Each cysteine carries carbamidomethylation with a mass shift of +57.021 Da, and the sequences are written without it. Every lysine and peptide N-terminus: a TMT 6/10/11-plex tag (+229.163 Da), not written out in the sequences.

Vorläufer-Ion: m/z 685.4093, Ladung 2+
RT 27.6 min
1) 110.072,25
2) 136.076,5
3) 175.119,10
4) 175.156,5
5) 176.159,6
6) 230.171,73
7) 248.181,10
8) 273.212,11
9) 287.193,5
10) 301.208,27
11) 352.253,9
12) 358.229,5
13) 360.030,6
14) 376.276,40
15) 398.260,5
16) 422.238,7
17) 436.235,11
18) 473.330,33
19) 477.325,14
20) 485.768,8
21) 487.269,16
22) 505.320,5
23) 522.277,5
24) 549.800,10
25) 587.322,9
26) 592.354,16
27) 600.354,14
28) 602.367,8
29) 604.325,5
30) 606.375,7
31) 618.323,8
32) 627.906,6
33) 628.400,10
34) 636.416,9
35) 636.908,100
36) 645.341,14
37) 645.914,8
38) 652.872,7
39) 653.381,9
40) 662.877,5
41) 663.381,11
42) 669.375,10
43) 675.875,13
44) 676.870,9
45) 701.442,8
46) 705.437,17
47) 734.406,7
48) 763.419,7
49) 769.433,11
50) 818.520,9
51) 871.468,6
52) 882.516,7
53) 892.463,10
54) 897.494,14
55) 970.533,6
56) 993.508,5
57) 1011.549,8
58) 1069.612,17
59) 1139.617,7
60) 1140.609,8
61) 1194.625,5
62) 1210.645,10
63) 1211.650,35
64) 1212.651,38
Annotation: 376.276 -> y_1; 473.330 -> y_2; 602.367 -> y_3; 701.442 -> y_4; 1069.612 -> y_8; 301.208 -> b_1; 398.260 -> b_2; 669.375 -> b_5; 897.494 -> b_7; 273.212 -> a_1; 230.171 -> whole tag
Proposed peptides:
1. APVGDVEPK 0.99
Modified residues: only the fixed ones | Formula: C56[13C]8H106N12[15N]2O18 | Monoisotopic mass: 1368.8019 Da | Mass error: +1.6 ppm | Share of listed intensity explained: 28% | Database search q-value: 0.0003 | Taxon: Rattus norvegicus | Measured neutral mass: 1368.804 Da
Probable second peptide in the scan: GAELYETK/2 at m/z 684.89, with 358.229 -> b_2; 477.325 -> y_2; 487.269 -> b_3; 600.354 -> b_4; 763.419 -> b_5; 769.433 -> y_4; 882.516 -> y_5; 892.463 -> b_6; 993.508 -> b_7

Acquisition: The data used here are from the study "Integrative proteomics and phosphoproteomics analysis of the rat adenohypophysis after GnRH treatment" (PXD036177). Organism of origin: Rattus norvegicus. Conditions of this sample: material: adenohypophysis; multiplexed conditions: negative control and GnRH (gonadorelin) treated. Cleavage enzyme: trypsin. Instrument = Q Exactive HF; fragmentation = HCD.